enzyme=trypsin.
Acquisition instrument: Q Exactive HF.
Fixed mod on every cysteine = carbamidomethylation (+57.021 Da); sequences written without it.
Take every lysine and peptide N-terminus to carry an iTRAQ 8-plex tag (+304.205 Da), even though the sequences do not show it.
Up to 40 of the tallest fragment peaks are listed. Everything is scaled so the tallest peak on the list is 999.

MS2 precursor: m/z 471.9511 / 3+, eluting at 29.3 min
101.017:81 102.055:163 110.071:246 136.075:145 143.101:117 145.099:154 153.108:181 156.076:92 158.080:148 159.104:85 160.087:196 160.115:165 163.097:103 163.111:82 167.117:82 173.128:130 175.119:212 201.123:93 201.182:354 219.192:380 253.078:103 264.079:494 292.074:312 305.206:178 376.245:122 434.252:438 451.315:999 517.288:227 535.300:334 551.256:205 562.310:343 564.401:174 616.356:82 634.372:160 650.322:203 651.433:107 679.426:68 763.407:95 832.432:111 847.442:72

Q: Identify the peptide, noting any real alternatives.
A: ETVESLK
Confidence: high

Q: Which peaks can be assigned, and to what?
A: 102.055 imm. E, 434.252 b1, 451.315 y1, 517.288 b2-18, 535.300 b2, 564.401 y2, 616.356 b3-18, 634.372 b3, 651.433 y3, 763.407 b4, 832.432 b5-18

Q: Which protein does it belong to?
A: Putative myosin light chain kinase (C7M84_006321, A0A423TFG6), residues 1862 to 1868; it is shared, with other genes numbering 1.